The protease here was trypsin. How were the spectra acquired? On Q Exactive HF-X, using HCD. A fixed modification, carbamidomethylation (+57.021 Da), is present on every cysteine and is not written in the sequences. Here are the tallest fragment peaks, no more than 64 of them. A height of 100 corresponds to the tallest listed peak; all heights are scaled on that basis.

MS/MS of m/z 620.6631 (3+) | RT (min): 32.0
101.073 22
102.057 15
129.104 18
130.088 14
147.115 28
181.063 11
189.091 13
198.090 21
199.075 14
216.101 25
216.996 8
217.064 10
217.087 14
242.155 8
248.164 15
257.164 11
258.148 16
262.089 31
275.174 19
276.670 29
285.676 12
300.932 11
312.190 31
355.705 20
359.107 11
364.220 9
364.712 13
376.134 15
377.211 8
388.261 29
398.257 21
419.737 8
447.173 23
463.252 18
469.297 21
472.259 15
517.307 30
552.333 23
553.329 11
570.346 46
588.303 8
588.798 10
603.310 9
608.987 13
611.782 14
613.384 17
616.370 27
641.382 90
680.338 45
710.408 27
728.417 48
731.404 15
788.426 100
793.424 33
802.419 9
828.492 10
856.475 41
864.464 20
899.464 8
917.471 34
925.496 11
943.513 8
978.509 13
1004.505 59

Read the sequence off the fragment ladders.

The precursor at m/z 620.6631, charge 3+, has a neutral mass of 1858.967 Da.

From a start of water plus a proton (19.018), the y ions read from the C-terminal end:
y1 147.115: +128.097 = K
y2 275.174: +128.059 = Q
y3 388.261: +113.087 = L/I
y4 517.307: +129.046 = E
y5 616.370: +99.063 = V
y6 731.404: +115.034 = D
y7 788.426: +57.022 = G
y8 917.471: +129.045 = E
y9 1004.505: +87.034 = S
From the last y ion to the whole peptide (MH+): 855.47 = an unresolved gap

The b ions, taken from the N-terminus, build up from a proton (1.007):
b? 398.257: +397.250 = an unresolved gap
b? 469.297: +71.040 = A
b? 570.346: +101.049 = T
b? 641.382: +71.036 = A
b? 728.417: +87.035 = S
b? 856.475: +128.058 = Q
b? 943.513: +87.038 = S

So far the sequence reads [gap 397.250]ATASQSEGDVELQK, with masses in place of the unread parts. Read L as L or I.

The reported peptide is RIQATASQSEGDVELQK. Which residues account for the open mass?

Gap 397.250 -> RIQ (397.244)
Its calculated mass is 1858.938 Da, and the precursor gives 1858.967.

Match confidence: 0.99
Explained peaks:
y1 147.12
y2 275.17
y3 388.26
y4 517.31
y5 616.37
y6 731.40
y7 788.43
y8 917.47
y9 1004.51
b3 398.26
b4 469.30
b5 570.35
b5 2+ 285.68
b6 641.38
b7 728.42
b7 2+ 364.71
b8 856.48
b9 943.51
b9 2+ 472.26
y1-H2O 129.10
y1-NH3 130.09
y2-H2O 257.16
y2-NH3 258.15
y8-H2O 899.46
b5-H2O 552.33
b5-H2O 2+ 276.67
b6-H2O 2+ 312.19
b7-H2O 710.41
b7-H2O 2+ 355.71
b8-H2O 2+ 419.74
b9-H2O 925.50
b9-H2O 2+ 463.25
a6 613.38
int(SE-CO) 189.09
int(SQ-H2O) 198.09
int(SE-H2O) 199.08
int(SQ) 216.10
int(SE) 217.09
int(IQ) 242.16
Q immonium 101.07
E immonium 102.06
Probable co-eluting peptide: M[Oxidation]NNALGM[Oxidation]VETK/2 at m/z 620.30, with y2 248.16, b2 262.09, b3 376.13, y3 377.21, b4 447.17, y6 680.34, y7 793.42, y8 864.46, y9 978.51